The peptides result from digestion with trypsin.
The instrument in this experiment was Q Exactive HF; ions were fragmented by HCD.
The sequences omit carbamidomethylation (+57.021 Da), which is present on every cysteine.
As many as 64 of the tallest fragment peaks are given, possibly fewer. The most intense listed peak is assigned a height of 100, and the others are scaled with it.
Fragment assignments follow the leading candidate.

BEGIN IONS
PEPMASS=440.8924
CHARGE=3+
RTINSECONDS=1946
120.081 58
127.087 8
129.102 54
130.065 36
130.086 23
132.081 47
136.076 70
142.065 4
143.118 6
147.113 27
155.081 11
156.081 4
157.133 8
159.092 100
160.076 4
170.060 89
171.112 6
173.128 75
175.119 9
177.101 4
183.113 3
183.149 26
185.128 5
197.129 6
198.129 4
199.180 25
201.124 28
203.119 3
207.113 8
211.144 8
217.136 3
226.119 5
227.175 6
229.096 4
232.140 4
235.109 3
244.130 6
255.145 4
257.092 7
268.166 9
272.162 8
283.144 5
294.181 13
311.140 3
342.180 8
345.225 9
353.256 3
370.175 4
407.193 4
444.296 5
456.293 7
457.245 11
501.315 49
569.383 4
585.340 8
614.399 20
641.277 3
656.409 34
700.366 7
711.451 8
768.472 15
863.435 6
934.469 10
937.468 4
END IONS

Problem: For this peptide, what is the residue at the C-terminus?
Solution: Lysine, K.

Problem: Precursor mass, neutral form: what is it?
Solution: With 1.00728 as the proton mass, (m/z − 1.00728) × 3 = 1319.655 Da.

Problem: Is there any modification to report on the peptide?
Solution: No.

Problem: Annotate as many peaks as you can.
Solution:
mz,ion
147.113,y1 +K
294.181,y2 +F
457.245,y3 +Y
585.340,y4 +K
700.366,y5 +D
863.435,y6 +Y
934.469,y7 +A
129.102,y1-H2O
130.086,y1-NH3
272.162,SLA internal
407.193,YDK internal
120.081,imm(F)
136.076,imm(Y)
159.092,imm(W)

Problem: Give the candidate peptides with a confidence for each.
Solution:
- WSLAYDKYFK (0.99)

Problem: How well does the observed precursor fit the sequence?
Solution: Compared with the calculated m/z (440.8923), the error amounts to +0.3 ppm.

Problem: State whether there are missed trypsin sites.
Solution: Missed cleavage count: 1; located after K7.

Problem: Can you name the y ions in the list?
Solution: y1, y2, y3, y4, y5, y6 and y7.

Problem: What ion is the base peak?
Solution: m/z 159.092 is imm(W): the immonium ion of tryptophan.